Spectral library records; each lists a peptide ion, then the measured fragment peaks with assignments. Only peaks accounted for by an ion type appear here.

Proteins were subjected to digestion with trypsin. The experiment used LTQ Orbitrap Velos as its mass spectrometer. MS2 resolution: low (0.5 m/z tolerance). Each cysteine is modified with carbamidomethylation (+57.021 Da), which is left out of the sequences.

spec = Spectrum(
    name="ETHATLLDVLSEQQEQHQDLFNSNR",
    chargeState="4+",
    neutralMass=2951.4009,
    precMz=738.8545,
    msms=[(490.46, 0.57, "y4"), (547.59, 0.30, "b10++"), (637.43, 0.69, "y5"), (638.42, 0.27, "y5 isotope"), (694.53, 0.38, "y11++"), (710.62, 0.24, "b13-H2O++"), (719.64, 0.50, "b13++"), (750.50, 0.21, "y6"), (758.55, 0.24, "y12++"), (772.99, 0.45, "b20+++"), (783.57, 0.23, "b14++"), (822.19, 0.50, "b21+++ or y13++"), (887.06, 0.39, "y14++"), (930.70, 1.00, "y15++"), (962.58, 0.19, "b9-H2O"), (980.59, 0.39, "b9 or b17++"), (1093.66, 0.25, "b10"), (1102.25, 0.45, "b19++"), (1158.76, 0.24, "b20++")]
)
Assignment confidence: 99%

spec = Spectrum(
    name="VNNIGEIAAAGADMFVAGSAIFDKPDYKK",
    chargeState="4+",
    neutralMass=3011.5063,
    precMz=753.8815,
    msms=[(740.53, 0.16, "b7"), (811.45, 0.13, "b8"), (843.62, 0.24, "y15++"), (865.57, 0.20, "b9-NH3"), (882.63, 0.14, "b9"), (883.54, 0.09, "b9 isotope"), (909.09, 0.14, "y16++"), (966.66, 0.32, "y17++"), (1002.16, 0.27, "y18++"), (1030.66, 1.00, "y19++"), (1066.23, 0.32, "y20++"), (1101.75, 0.16, "y21++")]
)
Assignment confidence: 99%